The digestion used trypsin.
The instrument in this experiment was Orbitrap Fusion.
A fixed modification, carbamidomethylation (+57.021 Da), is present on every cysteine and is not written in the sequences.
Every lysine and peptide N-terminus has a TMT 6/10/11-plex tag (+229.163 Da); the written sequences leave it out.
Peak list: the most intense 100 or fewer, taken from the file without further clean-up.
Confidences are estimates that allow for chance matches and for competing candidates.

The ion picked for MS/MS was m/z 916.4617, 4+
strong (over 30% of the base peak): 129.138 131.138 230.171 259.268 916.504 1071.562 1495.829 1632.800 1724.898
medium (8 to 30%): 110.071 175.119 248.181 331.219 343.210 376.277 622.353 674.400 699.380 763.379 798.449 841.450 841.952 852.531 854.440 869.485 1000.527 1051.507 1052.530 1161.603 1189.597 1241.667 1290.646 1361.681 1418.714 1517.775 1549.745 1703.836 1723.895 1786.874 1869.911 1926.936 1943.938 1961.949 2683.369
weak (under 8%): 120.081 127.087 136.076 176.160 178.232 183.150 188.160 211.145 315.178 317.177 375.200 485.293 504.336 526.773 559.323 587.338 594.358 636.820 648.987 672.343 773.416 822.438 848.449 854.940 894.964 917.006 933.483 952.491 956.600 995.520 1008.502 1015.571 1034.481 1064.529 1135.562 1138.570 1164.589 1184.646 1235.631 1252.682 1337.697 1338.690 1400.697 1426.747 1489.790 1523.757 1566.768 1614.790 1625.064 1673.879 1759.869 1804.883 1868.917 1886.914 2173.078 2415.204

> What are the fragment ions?
y1 +R = 175.119; y3 +AE = 375.200; y5 +AI = 559.323; y7 +GM(+15.99) = 763.379; y9 +AV = 933.483; y10 +M = 1064.529; y11 +A = 1135.562; b1 +T = 331.219; b3 +PG = 485.293; b4 +H = 622.353; b6 +PE = 848.449; b7 +F = 995.520; b8 +G = 1052.530; b8++ = 526.773; b9 +H = 1189.597; b10 +T = 1290.646; b11 +A = 1361.681; b12 +G = 1418.714; b13 +V = 1517.775; b14 +D = 1632.800; b15 +A = 1703.836; b16 +T = 1804.883; b20 = 2173.078; b23 +GQG = 2415.204; y7-CH4SO = 699.380; y8-CH4SO = 798.449; y9-CH4SO = 869.485; y10-CH4SO = 1000.527; y11-CH4SO = 1071.562; y12-CH4SO = 1184.646; y13-CH4SO = 1241.667; y15-CH4SO = 1426.747; b10-H2O++ = 636.820; b11-H2O++ = 672.343; b12-H2O = 1400.697; b14-H2O = 1614.790; b16-H2O = 1786.874; a4 = 594.358; a9 = 1161.603; H immonium = 110.071; F immonium = 120.081; cleaved tag = 230.171; reporter = 129.138; reporter = 131.138

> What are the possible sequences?
TPGHPEFGHTAGVDATTGPLGQGIAMAVGM(+15.99)AIAER, very high, 99%

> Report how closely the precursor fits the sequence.
The error is -0.2 ppm, given a calculated m/z of 916.4619.

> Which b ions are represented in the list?
b1, b3, b4, b6, b7, b8, b9, b10, b11, b12, b13, b14, b15, b16, b20 and b23.

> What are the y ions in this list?
y1, y3, y5, y7, y9, y10 and y11.

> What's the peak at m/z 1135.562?
What appears at m/z 1135.562 is y11, namely the last 11 residues (AMAVGMAIAER), charge 1+.